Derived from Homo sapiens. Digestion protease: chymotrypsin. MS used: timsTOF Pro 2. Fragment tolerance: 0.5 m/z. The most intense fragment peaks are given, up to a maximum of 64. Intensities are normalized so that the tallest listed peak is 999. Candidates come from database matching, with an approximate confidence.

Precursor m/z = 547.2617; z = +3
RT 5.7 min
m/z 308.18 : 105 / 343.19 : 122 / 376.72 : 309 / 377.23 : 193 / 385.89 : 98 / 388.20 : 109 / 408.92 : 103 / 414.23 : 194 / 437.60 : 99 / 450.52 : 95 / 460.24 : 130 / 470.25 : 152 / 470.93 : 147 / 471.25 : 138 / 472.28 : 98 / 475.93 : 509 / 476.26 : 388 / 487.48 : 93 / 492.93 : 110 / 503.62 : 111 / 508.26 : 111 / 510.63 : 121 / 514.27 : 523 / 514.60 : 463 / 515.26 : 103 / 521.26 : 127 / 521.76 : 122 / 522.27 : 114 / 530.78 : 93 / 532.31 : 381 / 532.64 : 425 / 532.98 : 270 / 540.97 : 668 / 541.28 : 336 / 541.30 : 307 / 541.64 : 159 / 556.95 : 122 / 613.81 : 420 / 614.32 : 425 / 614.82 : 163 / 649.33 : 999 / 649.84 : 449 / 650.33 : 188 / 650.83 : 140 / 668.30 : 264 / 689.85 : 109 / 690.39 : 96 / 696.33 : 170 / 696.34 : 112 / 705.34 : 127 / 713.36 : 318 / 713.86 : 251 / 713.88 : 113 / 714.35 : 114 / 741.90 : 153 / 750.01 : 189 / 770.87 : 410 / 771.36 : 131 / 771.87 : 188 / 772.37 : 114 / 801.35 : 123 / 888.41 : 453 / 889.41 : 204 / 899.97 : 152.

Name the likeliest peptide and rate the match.
- VDQAGKSSDNRSRGY: 99%

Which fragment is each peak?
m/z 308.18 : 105 [none] / 343.19 : 122 [b3] / 376.72 : 309 [y6^2+] / 377.23 : 193 [none] / 385.89 : 98 [none] / 388.20 : 109 [none] / 408.92 : 103 [none] / 414.23 : 194 [b4] / 437.60 : 99 [none] / 450.52 : 95 [none] / 460.24 : 130 [none] / 470.25 : 152 [none] / 470.93 : 147 [none] / 471.25 : 138 [none] / 472.28 : 98 [none] / 475.93 : 509 [y13^3+] / 476.26 : 388 [none] / 487.48 : 93 [none] / 492.93 : 110 [none] / 503.62 : 111 [none] / 508.26 : 111 [none] / 510.63 : 121 [none] / 514.27 : 523 [y14^3+] / 514.60 : 463 [none] / 515.26 : 103 [none] / 521.26 : 127 [y9^2+] / 521.76 : 122 [none] / 522.27 : 114 [none] / 530.78 : 93 [none] / 532.31 : 381 [none] / 532.64 : 425 [none] / 532.98 : 270 [none] / 540.97 : 668 [none] / 541.28 : 336 [prec-H2O^3+] / 541.30 : 307 [none] / 541.64 : 159 [none] / 556.95 : 122 [none] / 613.81 : 420 [y11^2+] / 614.32 : 425 [none] / 614.82 : 163 [none] / 649.33 : 999 [y12^2+] / 649.84 : 449 [none] / 650.33 : 188 [none] / 650.83 : 140 [none] / 668.30 : 264 [none] / 689.85 : 109 [none] / 690.39 : 96 [none] / 696.33 : 170 [none] / 696.34 : 112 [none] / 705.34 : 127 [none] / 713.36 : 318 [y13^2+] / 713.86 : 251 [none] / 713.88 : 113 [none] / 714.35 : 114 [none] / 741.90 : 153 [none] / 750.01 : 189 [none] / 770.87 : 410 [y14^2+] / 771.36 : 131 [none] / 771.87 : 188 [none] / 772.37 : 114 [none] / 801.35 : 123 [none] / 888.41 : 453 [b9] / 889.41 : 204 [b9 isotope] / 899.97 : 152 [none].